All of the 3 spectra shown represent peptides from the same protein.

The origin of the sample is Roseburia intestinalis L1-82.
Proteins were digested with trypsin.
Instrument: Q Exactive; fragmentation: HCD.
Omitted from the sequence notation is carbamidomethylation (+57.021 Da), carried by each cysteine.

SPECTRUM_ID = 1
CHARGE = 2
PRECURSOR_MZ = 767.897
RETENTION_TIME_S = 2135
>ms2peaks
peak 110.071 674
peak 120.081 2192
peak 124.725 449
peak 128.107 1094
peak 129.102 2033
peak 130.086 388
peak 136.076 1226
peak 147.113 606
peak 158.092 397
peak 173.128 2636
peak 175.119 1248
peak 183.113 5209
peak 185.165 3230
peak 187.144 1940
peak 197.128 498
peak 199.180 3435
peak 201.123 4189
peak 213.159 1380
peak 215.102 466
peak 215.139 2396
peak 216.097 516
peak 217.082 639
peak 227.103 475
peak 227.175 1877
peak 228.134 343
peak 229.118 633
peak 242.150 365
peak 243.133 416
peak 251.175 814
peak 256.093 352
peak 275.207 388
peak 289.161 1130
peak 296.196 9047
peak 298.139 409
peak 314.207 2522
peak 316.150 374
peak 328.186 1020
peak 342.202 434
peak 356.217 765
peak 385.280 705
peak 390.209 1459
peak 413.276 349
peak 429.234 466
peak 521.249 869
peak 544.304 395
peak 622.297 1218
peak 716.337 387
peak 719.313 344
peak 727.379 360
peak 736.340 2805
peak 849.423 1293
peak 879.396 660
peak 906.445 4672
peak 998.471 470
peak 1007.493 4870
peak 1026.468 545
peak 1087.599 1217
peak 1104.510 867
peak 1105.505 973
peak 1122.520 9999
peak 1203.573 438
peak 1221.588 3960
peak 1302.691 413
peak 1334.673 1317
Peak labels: y1+ +R = 175.119; y3+ +GG = 289.161; y4+ +T = 390.209; y5+ +M = 521.249; y6+ +T = 622.297; y7+ +N = 736.340; y8+ +L = 849.423; y9+ +G = 906.445; y10+ +T = 1007.493; y11+ +D = 1122.520; y12+ +V = 1221.588; y13+ +L = 1334.673; b2+ +VT = 201.123; b3+ +L = 314.207; b4+ +V = 413.276; y1-NH3+ = 158.092; y7-NH3+ = 719.313; y11-H2O+ = 1104.510; y12-H2O+ = 1203.573; b2-H2O+ = 183.113; b3-H2O+ = 296.196; a2+ = 173.128; a4+ = 385.280; internal LV-CO = 185.165; internal TL-CO = 187.144; internal TL-H2O = 197.128; internal LV = 213.159; internal VD = 215.102; internal TL = 215.139; internal NT = 216.097; internal DT = 217.082; internal LN = 228.134; internal VDT-H2O = 298.139; internal VDT = 316.150; internal LVD = 328.186; internal TLVD = 429.234; y11-H2O+ 13C = 1105.505
Candidate peptides:
#1 VTLVDTGLNTMTGGR, confident

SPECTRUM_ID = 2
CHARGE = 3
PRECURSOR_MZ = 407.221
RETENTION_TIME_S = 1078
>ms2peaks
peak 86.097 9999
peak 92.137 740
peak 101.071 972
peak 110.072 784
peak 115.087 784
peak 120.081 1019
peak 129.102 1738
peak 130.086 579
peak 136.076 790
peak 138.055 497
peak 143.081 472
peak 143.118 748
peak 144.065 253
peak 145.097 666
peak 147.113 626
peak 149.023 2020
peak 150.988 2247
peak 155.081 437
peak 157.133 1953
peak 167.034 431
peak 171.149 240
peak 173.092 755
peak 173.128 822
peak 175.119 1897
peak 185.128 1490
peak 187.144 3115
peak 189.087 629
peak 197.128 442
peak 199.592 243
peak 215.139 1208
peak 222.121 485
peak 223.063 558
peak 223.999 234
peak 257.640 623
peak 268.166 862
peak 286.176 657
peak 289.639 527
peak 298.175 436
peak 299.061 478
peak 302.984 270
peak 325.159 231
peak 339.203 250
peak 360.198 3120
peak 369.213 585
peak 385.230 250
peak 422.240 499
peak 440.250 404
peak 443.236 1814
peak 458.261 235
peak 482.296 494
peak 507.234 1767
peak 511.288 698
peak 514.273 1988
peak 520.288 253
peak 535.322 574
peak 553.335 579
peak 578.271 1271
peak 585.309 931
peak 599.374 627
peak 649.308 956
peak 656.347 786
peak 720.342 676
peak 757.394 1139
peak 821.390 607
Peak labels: y1+ +R = 175.119; y3+ +GQ = 360.198; y4+ +M(ox) = 507.234; y5+ +A = 578.271; y5++ = 289.639; y6+ +A = 649.308; y6++ = 325.159; y7+ +A = 720.342; y8+ +T = 821.390; b2+ +IA = 185.128; b3+ +T = 286.176; y4-CH4SO+ = 443.236; y5-CH4SO+ = 514.273; y5-CH4SO++ = 257.640; y6-CH4SO+ = 585.309; y7-CH4SO+ = 656.347; y8-CH4SO+ = 757.394; b3-H2O+ = 268.166; b5-H2O+ = 482.296; b6-H2O+ = 553.335; a2+ = 157.133; internal AA-CO = 115.087; internal AA = 143.081; internal AT-CO = 145.097; internal AT-H2O = 155.081; internal AT = 173.092; internal TL-CO = 187.144; internal TL-H2O = 197.128; internal TL = 215.139; L/I immonium = 86.097; Q immonium = 101.071
Candidate peptides:
#1 IATLTAAAM(ox)GQR, confident

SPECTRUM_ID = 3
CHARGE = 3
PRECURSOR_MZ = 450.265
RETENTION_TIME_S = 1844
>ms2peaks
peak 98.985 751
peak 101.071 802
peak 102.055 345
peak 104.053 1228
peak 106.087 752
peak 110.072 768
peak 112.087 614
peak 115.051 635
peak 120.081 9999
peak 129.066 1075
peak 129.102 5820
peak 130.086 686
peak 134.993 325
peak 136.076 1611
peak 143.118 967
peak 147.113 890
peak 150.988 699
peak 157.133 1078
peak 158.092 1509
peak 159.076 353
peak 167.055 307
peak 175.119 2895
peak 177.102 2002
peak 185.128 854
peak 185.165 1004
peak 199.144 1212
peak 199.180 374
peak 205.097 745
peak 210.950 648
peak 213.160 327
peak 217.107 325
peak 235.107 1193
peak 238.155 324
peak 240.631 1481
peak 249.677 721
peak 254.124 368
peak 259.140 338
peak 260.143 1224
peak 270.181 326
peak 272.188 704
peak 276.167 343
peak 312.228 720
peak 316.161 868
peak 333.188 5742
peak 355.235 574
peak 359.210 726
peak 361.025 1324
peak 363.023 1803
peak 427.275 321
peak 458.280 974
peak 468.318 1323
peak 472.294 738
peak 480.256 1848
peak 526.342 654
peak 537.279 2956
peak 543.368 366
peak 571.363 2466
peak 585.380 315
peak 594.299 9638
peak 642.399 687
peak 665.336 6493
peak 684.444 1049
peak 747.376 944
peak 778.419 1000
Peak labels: y1+ +R = 175.119; y2+ +T = 276.167; y3+ +G = 333.188; y4+ +F = 480.256; y4++ = 240.631; y5+ +G = 537.279; y6+ +G = 594.299; y7+ +A = 665.336; y8+ +L = 778.419; b2+ +MK = 260.143; b3+ +V = 359.210; b4+ +V = 458.280; b5+ +I = 571.363; b6+ +L = 684.444; y1-NH3+ = 158.092; y2-NH3+ = 259.140; y3-NH3+ = 316.161; a5+ = 543.368; internal AG-CO = 101.071; internal GG = 115.051; internal AG = 129.066; internal LA-CO = 157.133; internal GT = 159.076; internal GF-CO = 177.102; internal LA = 185.128; internal VI-CO = 185.165; internal VV = 199.144; internal GF = 205.097; internal VI = 213.160; internal VVI = 312.228; internal ILAG = 355.235; M immonium = 104.053; R-NH3 immonium = 112.087; F immonium = 120.081
Candidate peptides:
#1 MKVVILAGGFGTR, confident

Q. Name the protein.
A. Glucose-1-phosphate cytidylyltransferase (rfbF, C7G9D9).

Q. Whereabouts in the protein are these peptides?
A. MKVVILAGGFGTR (1-13), VTLVDTGLNTMTGGR (96-110), IATLTAAAMGQR (149-160).

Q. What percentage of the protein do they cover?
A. In residues: 40 of 258, or 16%.